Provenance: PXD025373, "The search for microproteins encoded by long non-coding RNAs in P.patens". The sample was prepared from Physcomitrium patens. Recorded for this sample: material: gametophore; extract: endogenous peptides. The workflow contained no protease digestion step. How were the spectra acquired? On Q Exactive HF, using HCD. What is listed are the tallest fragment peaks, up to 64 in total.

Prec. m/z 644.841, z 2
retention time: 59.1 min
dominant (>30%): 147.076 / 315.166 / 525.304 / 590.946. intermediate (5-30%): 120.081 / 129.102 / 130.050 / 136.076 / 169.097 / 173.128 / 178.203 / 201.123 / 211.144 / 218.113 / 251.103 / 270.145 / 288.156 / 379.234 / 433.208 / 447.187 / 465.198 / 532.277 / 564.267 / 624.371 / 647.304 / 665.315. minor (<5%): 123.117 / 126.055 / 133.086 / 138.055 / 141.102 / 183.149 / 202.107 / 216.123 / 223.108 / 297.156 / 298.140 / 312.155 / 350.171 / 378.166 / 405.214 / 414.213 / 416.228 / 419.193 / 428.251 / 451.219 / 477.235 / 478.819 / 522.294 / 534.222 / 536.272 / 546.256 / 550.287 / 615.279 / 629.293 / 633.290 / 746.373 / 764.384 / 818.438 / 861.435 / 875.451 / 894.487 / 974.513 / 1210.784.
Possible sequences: {"SISYVDVPLPAQ": "confident, 99%"}
Calculated mass: 1287.6711 Da; Intensity explained: 74%; Source protein: Uncharacterized protein (PHYPA_019533, A0A2K1JCJ6); Protein's organism: Physcomitrium patens; Order not shown by the fragments: S1-I2
Annotated peaks: 130.05 -> y1-NH3, 136.08 -> imm(Y), 141.10 -> int PA-CO, 147.08 -> y1, 169.10 -> int PA, 173.13 -> a2, 183.15 -> int PL-CO, 201.12 -> b2, 211.14 -> int PL, 218.11 -> y2, 223.11 -> int SY-CO, 251.10 -> int SY, 270.15 -> b3-H2O, 288.16 -> b3, 297.16 -> y3-H2O, 298.14 -> y3-NH3, 312.16 -> int DVP, 315.17 -> y3, 350.17 -> int SYV, 378.17 -> int YVD, 379.23 -> int PLPA, 428.25 -> y4, 433.21 -> b4-H2O, 451.22 -> b4, 465.20 -> int SYVD, 477.24 -> int YVDV, 522.29 -> a5, 525.30 -> y5, 532.28 -> b5-H2O, 550.29 -> b5, 624.37 -> y6, 647.30 -> b6-H2O, 665.32 -> b6, 746.37 -> b7-H2O, 764.38 -> b7, 861.44 -> b8, 974.51 -> b9